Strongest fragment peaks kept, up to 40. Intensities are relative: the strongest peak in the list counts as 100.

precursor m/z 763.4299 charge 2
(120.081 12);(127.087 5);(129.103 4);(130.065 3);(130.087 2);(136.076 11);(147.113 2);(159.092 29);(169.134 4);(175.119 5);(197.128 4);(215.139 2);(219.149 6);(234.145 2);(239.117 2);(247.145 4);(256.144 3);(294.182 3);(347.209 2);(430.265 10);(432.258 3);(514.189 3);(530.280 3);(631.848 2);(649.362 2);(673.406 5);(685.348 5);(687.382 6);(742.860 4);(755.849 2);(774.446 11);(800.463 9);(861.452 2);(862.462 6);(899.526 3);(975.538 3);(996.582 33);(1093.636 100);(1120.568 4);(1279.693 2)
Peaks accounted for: y1 (175.12), y6 (687.38), y7 (800.46), y8 (899.53), y9 (996.58), y10 (1093.64), y11 (1279.69), b2 (247.15), b4 (530.28), y11-17(2+) (631.85), a2 (219.15), int. PV-28 (169.13), int. PV (197.13), int. PPV (294.18), immonium F (120.08), immonium W (159.09)
Suggested sequence: FVWPPVIAALQER, probability 0.99
Modified residues: none
Monoisotopic mass: 1524.8453 Da
Explained intensity: 69%
Source protein: ATP synthase subunit b (atpF, Q9HT16)
Species: Pseudomonas aeruginosa
Neutral mass: 1524.845 Da

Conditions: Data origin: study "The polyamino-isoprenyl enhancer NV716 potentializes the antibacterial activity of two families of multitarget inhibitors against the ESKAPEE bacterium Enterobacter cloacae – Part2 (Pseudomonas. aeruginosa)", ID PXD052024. The material is from Pseudomonas aeruginosa BWHPSA046. Protein digestion was performed with trypsin. Measured on Q Exactive Plus. Fragments with a clear isotope pattern were recalculated as singly charged ions.